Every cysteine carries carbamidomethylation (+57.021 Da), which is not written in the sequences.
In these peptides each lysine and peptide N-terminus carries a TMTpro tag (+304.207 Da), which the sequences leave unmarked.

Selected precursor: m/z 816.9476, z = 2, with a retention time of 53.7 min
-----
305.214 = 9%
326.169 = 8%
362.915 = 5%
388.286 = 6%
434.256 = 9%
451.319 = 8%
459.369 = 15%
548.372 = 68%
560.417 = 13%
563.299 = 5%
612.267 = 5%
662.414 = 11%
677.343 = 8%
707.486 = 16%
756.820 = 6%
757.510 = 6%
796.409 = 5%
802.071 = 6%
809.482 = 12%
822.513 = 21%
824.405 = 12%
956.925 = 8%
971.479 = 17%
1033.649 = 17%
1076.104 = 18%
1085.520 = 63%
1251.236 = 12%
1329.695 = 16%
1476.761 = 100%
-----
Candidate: EENFFNPK
Confidence: confident, 99%
Formula: C63[13C]14H115N13[15N]4O21; Calculated monoisotopic mass: 1631.8805 Da; Intensity explained: 45%; Bonds covered: 7 of 7; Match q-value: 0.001; Protein: Insulin-like growth factor 2 mRNA-binding protein 2 (IGF2BP2, Q9Y6M1); Position in protein: 498-505; Protein's organism: Homo sapiens; Measured neutral mass: 1631.881 Da; Stretches of unproven order: none
Peak annotations:
451.319 y1
548.372 y2
662.414 y3
809.482 y4
434.256 b1
563.299 b2
677.343 b3
824.405 b4
971.479 b5
1085.520 b6
796.409 a4
305.214 tag ion

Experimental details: Sample from Homo sapiens. Digestion protease: trypsin. Instrument of acquisition: Q Exactive.